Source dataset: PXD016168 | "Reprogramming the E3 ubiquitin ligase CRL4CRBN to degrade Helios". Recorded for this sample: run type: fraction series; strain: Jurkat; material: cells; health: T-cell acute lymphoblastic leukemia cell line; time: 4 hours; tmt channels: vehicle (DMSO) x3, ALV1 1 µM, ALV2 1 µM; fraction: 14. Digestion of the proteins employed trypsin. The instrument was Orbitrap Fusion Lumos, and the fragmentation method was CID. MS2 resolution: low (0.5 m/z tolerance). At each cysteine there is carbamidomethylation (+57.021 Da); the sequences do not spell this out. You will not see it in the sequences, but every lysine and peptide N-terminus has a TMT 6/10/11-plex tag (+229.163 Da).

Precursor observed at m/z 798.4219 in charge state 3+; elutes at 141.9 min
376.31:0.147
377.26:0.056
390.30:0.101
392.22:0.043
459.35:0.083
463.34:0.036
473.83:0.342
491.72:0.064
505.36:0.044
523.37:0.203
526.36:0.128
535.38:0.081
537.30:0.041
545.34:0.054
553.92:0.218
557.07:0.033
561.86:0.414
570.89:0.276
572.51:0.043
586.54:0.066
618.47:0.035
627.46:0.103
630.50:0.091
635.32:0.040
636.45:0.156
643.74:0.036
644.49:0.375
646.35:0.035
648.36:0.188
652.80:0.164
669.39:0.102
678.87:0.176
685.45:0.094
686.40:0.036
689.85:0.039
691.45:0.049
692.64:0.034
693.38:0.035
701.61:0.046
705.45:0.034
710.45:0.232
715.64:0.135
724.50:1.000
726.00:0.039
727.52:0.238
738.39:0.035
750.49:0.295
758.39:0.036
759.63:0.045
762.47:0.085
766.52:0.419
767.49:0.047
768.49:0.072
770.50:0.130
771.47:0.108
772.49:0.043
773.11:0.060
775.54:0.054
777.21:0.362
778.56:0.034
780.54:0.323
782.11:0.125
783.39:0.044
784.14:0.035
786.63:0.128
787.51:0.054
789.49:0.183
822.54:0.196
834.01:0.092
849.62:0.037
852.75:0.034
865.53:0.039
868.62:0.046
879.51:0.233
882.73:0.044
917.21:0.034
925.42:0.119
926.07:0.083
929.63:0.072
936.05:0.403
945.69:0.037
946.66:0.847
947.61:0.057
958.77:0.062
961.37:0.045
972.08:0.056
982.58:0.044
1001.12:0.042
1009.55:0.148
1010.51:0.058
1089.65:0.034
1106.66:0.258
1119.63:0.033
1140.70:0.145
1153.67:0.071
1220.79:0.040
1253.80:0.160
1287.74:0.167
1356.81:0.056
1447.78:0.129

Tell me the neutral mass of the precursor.
The value is 2392.244 Da, the product of (m/z − 1.00728) and 3.

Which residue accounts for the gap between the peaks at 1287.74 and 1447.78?
Spacing 160.04 -> cysteine (C) with carbamidomethylation, residue mass 160.03.

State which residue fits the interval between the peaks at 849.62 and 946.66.
Gap 97.04: proline (P), residue mass 97.05.

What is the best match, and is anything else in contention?
VHFNPTGSAFCPVNLM[+15.9949]K
ID confidence: 99%

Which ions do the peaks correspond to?
376.31 is y1; 463.34 is b6^2+; 473.83 is y6^2+; 505.36 is y2-18; 523.37 is y2; 526.36 is b8-18^2+; 535.38 is b8^2+; 553.92 is y7^2+; 561.86 is b9-18^2+; 570.89 is b9^2+; 627.46 is y8^2+; 636.45 is y3; 644.49 is b10^2+; 710.45 is b4-17; 715.64 is b11-18^2+; 724.50 is b11^2+; 727.52 is b4; 750.49 is y4; 773.11 is b12^2+; 822.54 is b13^2+; 834.01 is y13^2+; 849.62 is y5; 879.51 is b14^2+; 929.63 is y6-17; 936.05 is b15^2+; 946.66 is y6; 947.61 is y6 isotope; 982.58 is b7; 1009.55 is b16^2+; 1089.65 is y7-17; 1106.66 is y7; 1140.70 is b9; 1253.80 is y8; 1287.74 is b10; 1447.78 is b11

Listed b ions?
b4, b6, b7, b8, b9, b10, b11, b12, b13, b14, b15 and b16.

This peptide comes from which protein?
Protein FAM117A (FAM117A, Q9C073), residues 372 to 388.

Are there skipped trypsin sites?
Zero missed sites.